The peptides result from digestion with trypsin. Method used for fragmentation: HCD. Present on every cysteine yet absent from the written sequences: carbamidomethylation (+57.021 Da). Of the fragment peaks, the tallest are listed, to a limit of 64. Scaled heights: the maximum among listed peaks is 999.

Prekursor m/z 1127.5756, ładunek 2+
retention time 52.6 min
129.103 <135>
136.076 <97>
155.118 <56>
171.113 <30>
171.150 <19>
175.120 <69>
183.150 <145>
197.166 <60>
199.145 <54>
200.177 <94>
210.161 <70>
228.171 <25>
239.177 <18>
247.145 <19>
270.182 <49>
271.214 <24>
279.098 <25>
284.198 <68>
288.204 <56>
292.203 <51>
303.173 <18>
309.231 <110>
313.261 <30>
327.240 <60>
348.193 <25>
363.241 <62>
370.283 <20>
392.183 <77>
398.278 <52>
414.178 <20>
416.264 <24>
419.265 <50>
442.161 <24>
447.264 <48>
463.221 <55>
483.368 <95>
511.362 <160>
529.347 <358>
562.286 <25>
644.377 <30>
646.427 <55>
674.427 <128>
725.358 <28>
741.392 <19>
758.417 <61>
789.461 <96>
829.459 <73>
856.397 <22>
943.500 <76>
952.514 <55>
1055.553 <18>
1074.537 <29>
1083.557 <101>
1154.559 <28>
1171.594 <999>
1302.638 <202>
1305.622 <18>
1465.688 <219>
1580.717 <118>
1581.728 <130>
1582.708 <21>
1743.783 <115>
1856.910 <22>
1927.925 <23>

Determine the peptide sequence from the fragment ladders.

The precursor ion at m/z 1127.5756 carries charge 2+, so its neutral mass is 2253.137 Da.

We read the y series from the C-terminus, starting from water plus a proton (19.018):
y1 175.120: +156.102 = R
y2 288.204: +113.084 = L/I
y3 416.264: +128.060 = Q
y4 529.347: +113.083 = L/I
y5 644.377: +115.030 = D
y6 758.417: +114.040 = N
y7 829.459: +71.042 = A
y8 943.500: +114.041 = N
y9 1074.537: +131.037 = M
y10 1171.594: +97.057 = P
y11 1302.638: +131.044 = M
y12 1465.688: +163.050 = Y
y13 1580.717: +115.029 = D
y14 1743.783: +163.066 = Y
Remaining mass between the last y ion and MH+: 510.36 = a gap that this step does not resolve

Stepping through the b ions from the N-terminus, beginning from a proton (1.007):
b2 228.171: +227.164 = a gap that could be K + V
b3 327.240: +99.069 = V
b4 398.278: +71.038 = A
b5 511.362: +113.084 = L/I
b6 674.427: +163.065 = Y
b7 789.461: +115.034 = D
b8 952.514: +163.053 = Y
b9 1083.557: +131.043 = M

Partial sequence: <gap 227.164>VALYDYMPMNANDLQLR. Read L as L or I.

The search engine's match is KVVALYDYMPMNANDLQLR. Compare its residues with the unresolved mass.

KV accounts for the 227.164 gap (calc. 227.163).
Its calculated mass is 2253.129 Da, and the precursor gives 2253.137.

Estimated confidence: 99%
Peak labels:
y10: 1171.59
y4: 529.35
y12: 1465.69
y11: 1302.64
b5: 511.36
y13 isotope: 1581.73
b6: 674.43
y13: 1580.72
y14: 1743.78
b3-H2O: 309.23
b9: 1083.56
Imm-Y: 136.08
b7: 789.46
a5: 483.37
a2: 200.18
internal-LYD: 392.18
y8: 943.50
y7: 829.46
b2-H2O: 210.16
y1: 175.12
internal-VAL: 284.20
y6: 758.42
b3: 327.24
y2: 288.20
internal-ALYD: 463.22
a6: 646.43
b8: 952.51
internal-VV: 199.15
b4: 398.28
internal-VVA: 270.18
internal-VALY: 447.26
y5: 644.38
internal-VA: 171.11
y9: 1074.54
y10-NH3: 1154.56
b2: 228.17
internal-YD: 279.10
internal-ALY: 348.19
y3: 416.26
internal-YDY: 442.16
y16: 1927.93
a4: 370.28
y6-NH3: 741.39
internal-VV-CO: 171.15